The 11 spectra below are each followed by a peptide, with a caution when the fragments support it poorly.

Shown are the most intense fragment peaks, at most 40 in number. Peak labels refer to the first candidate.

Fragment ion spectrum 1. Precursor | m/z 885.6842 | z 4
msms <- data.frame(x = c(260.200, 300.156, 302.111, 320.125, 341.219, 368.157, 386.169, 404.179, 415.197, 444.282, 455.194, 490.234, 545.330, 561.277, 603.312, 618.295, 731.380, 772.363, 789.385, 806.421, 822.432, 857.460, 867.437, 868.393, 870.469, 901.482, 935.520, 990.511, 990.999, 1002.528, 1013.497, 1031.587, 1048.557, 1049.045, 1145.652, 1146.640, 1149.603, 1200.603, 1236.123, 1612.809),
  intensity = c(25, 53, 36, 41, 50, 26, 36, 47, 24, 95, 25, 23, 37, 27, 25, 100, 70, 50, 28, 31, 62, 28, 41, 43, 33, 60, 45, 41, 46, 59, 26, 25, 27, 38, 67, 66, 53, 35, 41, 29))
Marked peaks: y5 at 561.277; y6 at 618.295; y7 at 731.380; y9 at 901.482; y10 at 1002.528; y11 at 1149.603; y15++ at 806.421; y16++ at 870.469; y19++ at 1048.557; y21++ at 1200.603; y22++ at 1236.123; b5 at 404.179; b19++ at 1013.497; y18-NH3++ at 990.511; b5-H2O at 386.169; GLIG internal at 341.219
Peptide matches: {"SSTGAVTTSNYANW(kyn)VQEKPDHLFTGLIGGTNNR": "tentative"}

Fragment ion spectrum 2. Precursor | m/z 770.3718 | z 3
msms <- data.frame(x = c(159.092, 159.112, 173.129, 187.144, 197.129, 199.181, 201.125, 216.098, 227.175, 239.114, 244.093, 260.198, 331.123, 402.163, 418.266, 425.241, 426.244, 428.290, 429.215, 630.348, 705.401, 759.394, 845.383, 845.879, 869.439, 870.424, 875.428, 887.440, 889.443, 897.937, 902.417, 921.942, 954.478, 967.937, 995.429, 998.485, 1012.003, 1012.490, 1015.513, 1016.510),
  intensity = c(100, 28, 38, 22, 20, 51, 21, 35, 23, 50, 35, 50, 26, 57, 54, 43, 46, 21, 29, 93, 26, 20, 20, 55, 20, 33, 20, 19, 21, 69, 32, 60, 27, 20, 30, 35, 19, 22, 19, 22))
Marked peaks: none
Peptide matches: unidentified

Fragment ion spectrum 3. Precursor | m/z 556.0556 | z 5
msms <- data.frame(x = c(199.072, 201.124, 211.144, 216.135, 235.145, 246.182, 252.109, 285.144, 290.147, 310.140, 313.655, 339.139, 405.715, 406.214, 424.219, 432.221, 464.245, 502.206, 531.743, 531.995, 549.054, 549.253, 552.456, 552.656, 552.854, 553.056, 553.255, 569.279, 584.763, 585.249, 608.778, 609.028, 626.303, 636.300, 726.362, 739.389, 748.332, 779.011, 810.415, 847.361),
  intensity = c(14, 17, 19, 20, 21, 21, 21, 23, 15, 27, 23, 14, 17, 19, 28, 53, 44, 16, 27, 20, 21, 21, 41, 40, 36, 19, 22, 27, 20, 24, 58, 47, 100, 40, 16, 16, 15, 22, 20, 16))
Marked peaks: y3 at 432.221; y4 at 569.279; y4++ at 285.144; y5 at 626.303; y5++ at 313.655; y6 at 739.389; y7 at 810.415; y7++ at 405.715; y20+++ at 779.011; b2-H2O at 199.072; b4-H2O at 424.219; b6-H2O at 636.300; p-H2O^5 at 552.456; p-NH3^5 at 552.656; SK internal at 216.135; PPD internal at 310.140; p-NH3^5 isotope at 552.854; p-NH3^5 2nd isotope at 553.056; p-NH3^5 3rd isotope at 553.255
Peptide matches: {"ESKPPDSSKDECM(ox)VKWCAIGHQER": "fair", "ESKPP(ox)DSSKDECMVKWCAIGHQER": "speculative", "ESKPPDSSKDECMVKW(ox)CAIGHQER": "speculative"}
Source protein: Serotransferrin (TF, Q29443)

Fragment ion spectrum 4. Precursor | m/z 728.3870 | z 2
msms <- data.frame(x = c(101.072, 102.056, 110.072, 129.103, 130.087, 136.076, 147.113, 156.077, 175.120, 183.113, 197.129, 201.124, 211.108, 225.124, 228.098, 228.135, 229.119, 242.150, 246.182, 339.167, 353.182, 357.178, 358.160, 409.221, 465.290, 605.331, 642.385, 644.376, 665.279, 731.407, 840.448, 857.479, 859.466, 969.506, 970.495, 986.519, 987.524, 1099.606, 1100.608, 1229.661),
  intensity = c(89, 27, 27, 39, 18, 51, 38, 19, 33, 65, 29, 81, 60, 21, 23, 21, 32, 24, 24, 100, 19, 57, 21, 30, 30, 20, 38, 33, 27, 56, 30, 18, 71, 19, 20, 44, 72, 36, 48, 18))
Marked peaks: y1 at 147.113; y2 at 246.182; y6 at 642.385; y9 at 986.519; y10 at 1099.606; b2 at 229.119; b3 at 357.178; y1-H2O at 129.103; y1-NH3 at 130.087; y8-H2O at 840.448; y11-H2O++ at 605.331; b2-H2O at 211.108; b3-H2O at 339.167; a1 at 102.056; a2 at 201.124; VQ internal at 228.135; QL internal at 242.150; Imm-Q at 101.072; y10 isotope at 1100.608
Peptide matches: {"EVQLQESGPELVK": "firm"}
Modified residues: none; Bond coverage: 6 of 12; Order not shown by the fragments: E1-V2, Q5-S7, G8-L11

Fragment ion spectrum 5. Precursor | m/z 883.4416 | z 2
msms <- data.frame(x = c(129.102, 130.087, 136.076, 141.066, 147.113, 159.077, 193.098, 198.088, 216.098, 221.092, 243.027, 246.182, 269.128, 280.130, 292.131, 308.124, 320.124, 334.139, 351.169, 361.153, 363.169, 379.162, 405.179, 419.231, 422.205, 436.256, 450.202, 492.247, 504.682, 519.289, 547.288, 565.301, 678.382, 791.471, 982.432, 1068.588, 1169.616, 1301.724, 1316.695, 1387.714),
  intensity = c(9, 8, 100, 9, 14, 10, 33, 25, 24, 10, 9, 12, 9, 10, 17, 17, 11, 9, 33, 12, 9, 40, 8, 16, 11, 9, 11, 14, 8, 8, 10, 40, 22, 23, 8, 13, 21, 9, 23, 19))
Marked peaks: y1 at 147.113; y2 at 246.182; y3 at 436.256; y4 at 565.301; y5 at 678.382; y6 at 791.471; y8 at 1068.588; y9 at 1169.616; y10 at 1316.695; y11 at 1387.714; b2 at 159.077; b3 at 216.098; b4 at 379.162; b5 at 450.202; y1-H2O at 129.102; y1-NH3 at 130.087; y3-NH3 at 419.231; y4-H2O at 547.288; b2-H2O at 141.066; b3-H2O at 198.088; b4-H2O at 361.153; a4 at 351.169; a5 at 422.205; GY-CO internal at 193.098; GY internal at 221.092; GYA internal at 292.131; SGY internal at 308.124; EW(kyn) internal at 320.124; FTN internal at 363.169; TNYL internal at 492.247; Imm-Y at 136.076
Peptide matches: {"ASGYAFTNYLIEW(kyn)VK": "good"}
Modified residues: oxidation to kynurenine on W13; Bond coverage: 12 of 14; Order not shown by the fragments: A1-S2, N8-Y9

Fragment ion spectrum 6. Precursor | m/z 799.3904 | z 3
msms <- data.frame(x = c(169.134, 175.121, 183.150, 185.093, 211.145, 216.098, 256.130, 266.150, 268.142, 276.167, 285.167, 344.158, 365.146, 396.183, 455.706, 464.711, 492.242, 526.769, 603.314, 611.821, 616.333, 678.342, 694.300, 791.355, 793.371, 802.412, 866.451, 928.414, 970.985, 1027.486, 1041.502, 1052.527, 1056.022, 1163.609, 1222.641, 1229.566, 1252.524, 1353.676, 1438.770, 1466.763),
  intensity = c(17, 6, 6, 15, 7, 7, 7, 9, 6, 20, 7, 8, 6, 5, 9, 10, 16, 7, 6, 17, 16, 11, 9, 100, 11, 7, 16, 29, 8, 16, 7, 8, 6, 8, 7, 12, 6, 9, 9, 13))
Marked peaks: y1 at 175.121; y2 at 276.167; y4 at 492.242; y6 at 694.300; y7 at 791.355; y7++ at 396.183; y8 at 928.414; y8++ at 464.711; y9 at 1041.502; y11 at 1229.566; b2 at 285.167; b8 at 866.451; b9 at 1052.527; b9++ at 526.769; b11 at 1222.641; b11++ at 611.821; b12 at 1353.676; b13 at 1466.763; b14++ at 802.412; y8-H2O++ at 455.706; b2-NH3 at 268.142; b11-NH3++ at 603.314; a13 at 1438.770; PS internal at 185.093
Peptide matches: {"QRPGQGLEWIGMIHPSDSETR as its M+2 isotope": "good"}
Modified residues: none; Bond coverage: 12 of 20; Order not shown by the fragments: Q1-R2, P3-E8, S16-D17, S18-E19

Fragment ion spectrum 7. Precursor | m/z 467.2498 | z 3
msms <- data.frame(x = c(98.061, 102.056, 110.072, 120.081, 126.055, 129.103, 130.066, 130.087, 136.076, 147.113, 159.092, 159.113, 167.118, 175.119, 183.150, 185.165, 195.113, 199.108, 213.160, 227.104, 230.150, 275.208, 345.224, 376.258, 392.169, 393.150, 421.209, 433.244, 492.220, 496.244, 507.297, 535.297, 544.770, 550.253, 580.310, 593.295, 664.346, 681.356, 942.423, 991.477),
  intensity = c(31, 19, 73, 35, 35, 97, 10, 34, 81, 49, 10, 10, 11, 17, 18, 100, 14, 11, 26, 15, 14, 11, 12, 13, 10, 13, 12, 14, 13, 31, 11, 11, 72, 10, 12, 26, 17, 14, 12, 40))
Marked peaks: y1 at 147.113; y5 at 433.244; y6 at 580.310; y7 at 681.356; y1-H2O at 129.103; y1-NH3 at 130.087; y2-H2O at 230.150; b4-H2O at 392.169; b4-NH3 at 393.150; b5-NH3 at 492.220; Imm-H at 110.072; Imm-F at 120.081
Peptide matches: {"QGSHVPLTFGAGTK": "good"}
Modified residues: none; Bond coverage: 4 of 13; Order not shown by the fragments: Q1-L7, G10-T13

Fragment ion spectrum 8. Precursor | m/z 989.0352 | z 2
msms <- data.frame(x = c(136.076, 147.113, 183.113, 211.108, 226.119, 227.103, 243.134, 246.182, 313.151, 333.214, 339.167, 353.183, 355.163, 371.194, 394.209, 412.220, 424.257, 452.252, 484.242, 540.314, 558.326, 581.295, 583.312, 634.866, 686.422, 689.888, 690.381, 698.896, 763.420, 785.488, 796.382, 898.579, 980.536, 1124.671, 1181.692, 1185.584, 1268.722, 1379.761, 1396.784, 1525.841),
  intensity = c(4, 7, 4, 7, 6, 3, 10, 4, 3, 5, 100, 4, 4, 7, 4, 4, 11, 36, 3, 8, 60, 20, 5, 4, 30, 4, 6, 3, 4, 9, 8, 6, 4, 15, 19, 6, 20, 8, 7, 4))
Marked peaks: y1 at 147.113; y2 at 246.182; y3 at 333.214; y6 at 558.326; y7 at 686.422; y8 at 785.488; y9 at 898.579; y11 at 1124.671; y12 at 1181.692; y13 at 1268.722; y13++ at 634.866; y14 at 1396.784; y14++ at 698.896; y15++ at 763.420; b2 at 211.108; b3 at 339.167; b4 at 452.252; b5 at 581.295; b7 at 796.382; y6-H2O at 540.314; y14-NH3 at 1379.761; y14-H2O++ at 689.888; y14-NH3++ at 690.381; a2 at 183.113; a4 at 424.257; PGA internal at 226.119; PE internal at 227.103; LE internal at 243.134; PGAS internal at 313.151; QLE-H2O internal at 353.183; QLE internal at 371.194; PGASV internal at 412.220
Peptide matches: {"(pyro)-EVQLEQSGPELVKPGASVK": "tentative", "(pyro)-EVQLQESGPELVKPGASVK": "speculative"}

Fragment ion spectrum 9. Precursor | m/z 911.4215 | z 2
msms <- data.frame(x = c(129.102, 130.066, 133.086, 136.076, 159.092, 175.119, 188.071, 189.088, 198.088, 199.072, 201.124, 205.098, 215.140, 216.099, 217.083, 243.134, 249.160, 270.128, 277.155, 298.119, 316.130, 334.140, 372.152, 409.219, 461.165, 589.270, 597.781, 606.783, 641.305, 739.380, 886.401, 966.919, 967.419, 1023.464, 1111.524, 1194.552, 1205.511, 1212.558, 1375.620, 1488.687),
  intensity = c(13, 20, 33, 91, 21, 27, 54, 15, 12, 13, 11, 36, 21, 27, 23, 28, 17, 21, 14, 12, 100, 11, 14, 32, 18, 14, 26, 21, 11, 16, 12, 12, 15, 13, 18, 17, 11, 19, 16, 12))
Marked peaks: y1 at 205.098; y2 at 334.140; b7 at 739.380; b11 at 1111.524; b12 at 1212.558; b12++ at 606.783; b13 at 1375.620; b14 at 1488.687; y2-H2O at 316.130; b4-H2O at 372.152; b12-H2O at 1194.552; b12-H2O++ at 597.781; SQ-H2O internal at 198.088; SI internal at 201.124; LE-CO internal at 215.140; SQ internal at 216.099; LE internal at 243.134; YL-CO internal at 249.160; YL internal at 277.155; Imm-Y at 136.076; Imm-W at 159.092
Peptide matches: {"SSQSIVHSNGNTYLEW": "fair", "SQSSIVHSNGNTYLEW": "speculative"}

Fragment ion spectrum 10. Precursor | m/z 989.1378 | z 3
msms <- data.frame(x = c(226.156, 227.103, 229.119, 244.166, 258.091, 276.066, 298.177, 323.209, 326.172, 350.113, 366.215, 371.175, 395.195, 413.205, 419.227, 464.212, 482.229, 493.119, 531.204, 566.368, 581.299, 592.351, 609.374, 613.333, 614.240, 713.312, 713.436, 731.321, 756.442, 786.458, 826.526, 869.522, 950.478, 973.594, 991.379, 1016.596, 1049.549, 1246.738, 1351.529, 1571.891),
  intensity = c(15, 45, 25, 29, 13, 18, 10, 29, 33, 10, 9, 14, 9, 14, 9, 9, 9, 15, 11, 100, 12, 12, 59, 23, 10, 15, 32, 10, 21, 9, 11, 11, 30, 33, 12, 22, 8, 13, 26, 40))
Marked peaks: y2 at 244.166; y5 at 566.368; y6 at 713.436; y7 at 826.526; y8 at 973.594; y11 at 1246.738; y14 at 1571.891; y14++ at 786.458; b2 at 276.066; b4 at 493.119; y2-H2O at 226.156; TVP internal at 298.177; PPK internal at 323.209; VPE internal at 326.172; PC(cam)I internal at 371.175; PEVS internal at 413.205; PC(cam)IC(cam) internal at 531.204; PC(cam)IC(cam)TV internal at 731.321
Peptide matches: {"DC(cam)GC(cam)K(carb)PC(cam)IC(cam)TVPEVSSVFIFPPKPK": "speculative"}

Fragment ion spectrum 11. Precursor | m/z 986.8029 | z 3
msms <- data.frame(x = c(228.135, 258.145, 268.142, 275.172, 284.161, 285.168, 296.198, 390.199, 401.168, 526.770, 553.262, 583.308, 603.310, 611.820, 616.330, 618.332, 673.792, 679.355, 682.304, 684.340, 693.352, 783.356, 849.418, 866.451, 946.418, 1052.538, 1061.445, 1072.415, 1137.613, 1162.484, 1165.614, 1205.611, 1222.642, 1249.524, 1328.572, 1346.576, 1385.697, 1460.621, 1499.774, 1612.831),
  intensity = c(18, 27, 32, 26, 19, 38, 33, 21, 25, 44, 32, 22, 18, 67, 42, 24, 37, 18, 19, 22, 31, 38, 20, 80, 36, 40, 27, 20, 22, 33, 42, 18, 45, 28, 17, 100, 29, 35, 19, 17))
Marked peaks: y2 at 275.172; y9 at 1162.484; y10 at 1249.524; y11 at 1346.576; y11++ at 673.792; b2 at 285.168; b8 at 866.451; b9 at 1052.538; b9++ at 526.770; b10 at 1165.614; b10++ at 583.308; b11 at 1222.642; b11++ at 611.820; b14 at 1612.831; y2-NH3 at 258.145; y11-H2O at 1328.572; b2-NH3 at 268.142; b8-NH3 at 849.418; b11-NH3 at 1205.611; b11-NH3++ at 603.310; a10 at 1137.613; NI internal at 228.135
Peptide matches: {"QRPGQGLEWIGNIYPSD(cam)SYTSYNQK": "speculative"}

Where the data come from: Protease used: trypsin. Recorded with HCD fragmentation (instrument: Q Exactive HF).